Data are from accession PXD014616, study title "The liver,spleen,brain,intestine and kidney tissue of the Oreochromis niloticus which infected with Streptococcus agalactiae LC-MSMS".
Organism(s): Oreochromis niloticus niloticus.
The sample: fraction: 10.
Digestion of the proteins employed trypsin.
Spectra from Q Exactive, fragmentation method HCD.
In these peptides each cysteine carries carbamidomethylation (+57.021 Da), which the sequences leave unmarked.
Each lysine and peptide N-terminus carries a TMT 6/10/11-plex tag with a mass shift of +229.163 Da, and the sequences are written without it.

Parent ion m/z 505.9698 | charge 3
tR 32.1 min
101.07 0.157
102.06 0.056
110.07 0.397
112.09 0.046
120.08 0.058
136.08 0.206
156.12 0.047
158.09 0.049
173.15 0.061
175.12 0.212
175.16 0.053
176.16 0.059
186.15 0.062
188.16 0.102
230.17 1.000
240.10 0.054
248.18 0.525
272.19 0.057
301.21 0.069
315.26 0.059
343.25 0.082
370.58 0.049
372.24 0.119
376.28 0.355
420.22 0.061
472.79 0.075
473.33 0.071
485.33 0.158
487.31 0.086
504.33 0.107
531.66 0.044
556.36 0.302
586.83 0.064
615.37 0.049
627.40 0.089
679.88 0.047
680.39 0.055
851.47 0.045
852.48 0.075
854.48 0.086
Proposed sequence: AALAAQEQQK
Posterior probability: 99%
Elemental formula: C60[13C]8H116N16[15N]2O20 | Theoretical neutral mass: 1514.8822 Da | Precursor error: +3.5 ppm | Cleavages seen: 7 of 9 | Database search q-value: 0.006 | Source protein: Leucine-rich repeat-containing protein 59 (lrrc59, I3JMK7) | Position in protein: 207-216
Ions assigned:
m/z 376.28: y1 +K
m/z 504.33: y2 +Q
m/z 301.21: b1 +A
m/z 372.24: b2 +A
m/z 485.33: b3 +L
m/z 556.36: b4 +A
m/z 627.40: b5 +A
m/z 487.31: y2-NH3
m/z 615.37: y3-NH3
m/z 101.07: Q immonium
m/z 102.06: E immonium
m/z 230.17: intact tag